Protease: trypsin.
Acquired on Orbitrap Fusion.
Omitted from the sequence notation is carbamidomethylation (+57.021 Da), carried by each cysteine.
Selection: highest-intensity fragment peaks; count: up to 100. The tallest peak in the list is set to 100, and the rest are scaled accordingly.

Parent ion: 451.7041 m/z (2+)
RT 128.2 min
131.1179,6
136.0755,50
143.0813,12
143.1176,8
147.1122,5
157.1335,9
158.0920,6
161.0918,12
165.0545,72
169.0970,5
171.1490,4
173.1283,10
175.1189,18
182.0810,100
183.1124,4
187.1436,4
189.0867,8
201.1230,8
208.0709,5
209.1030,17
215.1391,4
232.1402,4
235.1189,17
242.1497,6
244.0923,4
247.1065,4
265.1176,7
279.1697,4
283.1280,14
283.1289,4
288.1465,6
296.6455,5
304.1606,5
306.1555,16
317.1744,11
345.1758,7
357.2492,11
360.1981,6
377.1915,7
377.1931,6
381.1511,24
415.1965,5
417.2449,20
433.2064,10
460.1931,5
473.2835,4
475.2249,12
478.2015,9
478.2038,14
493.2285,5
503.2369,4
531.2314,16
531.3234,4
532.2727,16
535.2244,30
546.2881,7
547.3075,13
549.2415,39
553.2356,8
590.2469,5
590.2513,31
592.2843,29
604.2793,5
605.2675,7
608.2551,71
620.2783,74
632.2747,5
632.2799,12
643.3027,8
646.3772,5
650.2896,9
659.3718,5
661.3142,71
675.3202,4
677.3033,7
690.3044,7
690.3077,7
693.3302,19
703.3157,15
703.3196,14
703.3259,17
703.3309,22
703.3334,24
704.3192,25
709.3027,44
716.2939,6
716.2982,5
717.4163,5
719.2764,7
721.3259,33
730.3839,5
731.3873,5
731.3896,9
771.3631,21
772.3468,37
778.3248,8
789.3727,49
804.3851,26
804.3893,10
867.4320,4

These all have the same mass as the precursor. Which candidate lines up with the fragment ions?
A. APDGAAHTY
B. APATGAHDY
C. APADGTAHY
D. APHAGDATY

The answer is D.

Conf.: 99%
What each peak is:
136.0755 imm. Y
169.0970 b2
182.0810 y1
244.0923 int. AGD
265.1176 y2-H2O
283.1289 y2
288.1465 b3-H2O
306.1555 b3
377.1931 b4
381.1511 int. HAGD
478.2038 int. PHAGD
531.2314 b6-H2O
549.2415 b6
592.2843 a7
620.2783 b7
693.3302 a8
703.3157 b8-H2O
716.2982 y7-H2O
721.3259 b8